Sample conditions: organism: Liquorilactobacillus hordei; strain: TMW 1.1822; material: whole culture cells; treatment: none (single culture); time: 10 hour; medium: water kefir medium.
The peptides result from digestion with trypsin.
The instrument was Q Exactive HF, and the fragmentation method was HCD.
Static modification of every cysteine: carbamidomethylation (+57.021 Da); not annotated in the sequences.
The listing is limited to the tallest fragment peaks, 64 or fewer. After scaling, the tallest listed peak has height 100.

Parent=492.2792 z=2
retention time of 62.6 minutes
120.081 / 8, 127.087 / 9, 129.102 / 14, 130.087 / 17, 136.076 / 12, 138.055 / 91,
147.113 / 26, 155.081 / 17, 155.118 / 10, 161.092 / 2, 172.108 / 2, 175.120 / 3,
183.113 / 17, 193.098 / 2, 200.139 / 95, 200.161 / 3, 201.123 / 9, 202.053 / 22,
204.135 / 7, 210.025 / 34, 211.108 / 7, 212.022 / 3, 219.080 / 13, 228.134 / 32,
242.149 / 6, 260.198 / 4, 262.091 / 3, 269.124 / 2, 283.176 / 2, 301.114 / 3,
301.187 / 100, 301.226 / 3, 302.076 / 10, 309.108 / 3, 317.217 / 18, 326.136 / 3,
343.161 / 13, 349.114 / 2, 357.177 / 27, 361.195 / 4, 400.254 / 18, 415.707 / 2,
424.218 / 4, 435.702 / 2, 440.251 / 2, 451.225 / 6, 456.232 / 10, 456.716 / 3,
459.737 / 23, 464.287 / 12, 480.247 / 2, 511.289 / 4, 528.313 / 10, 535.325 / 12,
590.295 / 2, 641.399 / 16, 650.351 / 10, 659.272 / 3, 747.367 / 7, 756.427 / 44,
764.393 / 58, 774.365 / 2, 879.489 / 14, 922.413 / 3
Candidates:
1) NLDIQVPGK [0.99]
PTMs: none | Monoisotopic mass: 982.5447 Da | Intensity explained: 50% | Bonds covered: 7 of 8 | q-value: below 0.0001 | Protein match: ABC transporter ATP-binding protein (BSQ49_11105, A0A3S6QRF6) | Residues: 9-17 | Order taken from the database: N1-L2
Peak labels: {"y1": 147.11, "y2": 204.14, "y3": 301.19, "y4": 400.25, "y5": 528.31, "y6": 641.40, "y7": 756.43, "b2": 228.13, "b3": 343.16, "y1-H2O": 129.10, "y1-NH3": 130.09, "y3-H2O": 283.18, "y5-NH3": 511.29, "b2-NH3": 211.11, "b3-NH3": 326.14, "a2": 200.14, "int. PG-CO": 127.09, "int. PG": 155.08, "int. IQ": 242.15, "int. DIQ": 357.18}
Probably co-isolated: AM(ox)NDAFGIK [z=2] - b2 219.08, y2 260.20, y3 317.22, y4 464.29, y5 535.33, y6 650.35, y7 764.39